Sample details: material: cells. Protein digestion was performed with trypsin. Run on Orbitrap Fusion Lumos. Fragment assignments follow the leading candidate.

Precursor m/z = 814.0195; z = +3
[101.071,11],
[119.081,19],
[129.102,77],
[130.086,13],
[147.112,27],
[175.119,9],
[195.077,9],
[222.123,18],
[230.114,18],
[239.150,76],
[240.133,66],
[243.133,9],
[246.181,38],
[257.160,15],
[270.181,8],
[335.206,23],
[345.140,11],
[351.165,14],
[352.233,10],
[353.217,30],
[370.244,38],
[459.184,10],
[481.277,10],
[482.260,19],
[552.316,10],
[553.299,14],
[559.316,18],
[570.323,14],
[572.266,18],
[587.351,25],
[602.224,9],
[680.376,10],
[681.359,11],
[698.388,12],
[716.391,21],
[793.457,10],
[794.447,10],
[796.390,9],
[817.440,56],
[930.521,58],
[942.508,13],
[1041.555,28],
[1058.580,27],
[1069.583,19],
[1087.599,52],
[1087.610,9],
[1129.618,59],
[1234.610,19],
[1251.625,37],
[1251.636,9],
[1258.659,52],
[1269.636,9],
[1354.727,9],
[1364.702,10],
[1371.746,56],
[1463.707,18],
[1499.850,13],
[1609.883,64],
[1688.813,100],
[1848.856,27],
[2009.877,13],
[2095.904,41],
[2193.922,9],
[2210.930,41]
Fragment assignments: 175.119 [y1+ +R], 559.316 [y5+], 1087.599 [y9+], 1463.707 [y12+ +C(cam)TD], 796.390 [y13++ +Q], 1688.813 [y14+ +P], 1848.856 [y15+ +C(cam)], 2095.904 [y17+ +SC(cam)], 2210.930 [y18+ +D], 230.114 [b2+ +TQ], 345.140 [b3+ +D], 698.388 [y6-NH3+], 942.508 [y8-NH3+], 1069.583 [y9-H2O+], 2193.922 [y18-NH3+], 602.224 [PQC(cam)TD internal], 101.071 [Q immonium]
Peptide call: TQDSC(cam)C(cam)PQC(cam)TDQPFRPSLSR
Confidence in the match: probable
Theoretical neutral mass: 2439.0366 Da; Precursor mass error: +0.0 ppm; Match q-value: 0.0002